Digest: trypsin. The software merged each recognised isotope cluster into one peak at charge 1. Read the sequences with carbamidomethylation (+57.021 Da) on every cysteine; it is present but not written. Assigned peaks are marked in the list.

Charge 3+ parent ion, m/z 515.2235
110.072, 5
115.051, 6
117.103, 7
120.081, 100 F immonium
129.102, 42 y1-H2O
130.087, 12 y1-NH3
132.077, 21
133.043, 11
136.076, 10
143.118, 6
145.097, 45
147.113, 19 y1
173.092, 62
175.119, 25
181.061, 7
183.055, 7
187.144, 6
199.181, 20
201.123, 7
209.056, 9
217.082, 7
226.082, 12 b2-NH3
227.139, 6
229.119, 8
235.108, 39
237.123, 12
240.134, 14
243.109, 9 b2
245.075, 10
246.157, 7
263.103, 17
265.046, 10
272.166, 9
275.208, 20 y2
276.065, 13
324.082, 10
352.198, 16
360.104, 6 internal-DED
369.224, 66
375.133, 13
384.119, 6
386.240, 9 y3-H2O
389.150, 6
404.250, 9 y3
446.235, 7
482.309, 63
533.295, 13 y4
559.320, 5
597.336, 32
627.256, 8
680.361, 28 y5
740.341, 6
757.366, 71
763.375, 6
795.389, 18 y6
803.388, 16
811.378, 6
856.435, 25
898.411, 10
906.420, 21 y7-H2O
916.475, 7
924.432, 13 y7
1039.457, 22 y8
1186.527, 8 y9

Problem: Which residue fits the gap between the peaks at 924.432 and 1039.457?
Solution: Measured gap 115.025 versus residue mass 115.027: a match to aspartate (D).

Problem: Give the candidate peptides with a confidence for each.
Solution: NQDFDEDFEEKK
P(correct): 0.99

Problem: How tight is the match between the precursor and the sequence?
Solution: Expected m/z 515.2231; deviation +0.8 ppm.

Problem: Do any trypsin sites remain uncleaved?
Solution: Total missed: 1 (after K11).

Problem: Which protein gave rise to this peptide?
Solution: ATP-binding cassette sub-family F member 1 (LOC118262348, A0A9R0DVW5, Spodoptera frugiperda), residues 10 to 21 (not unique: other genes encoding it, 1).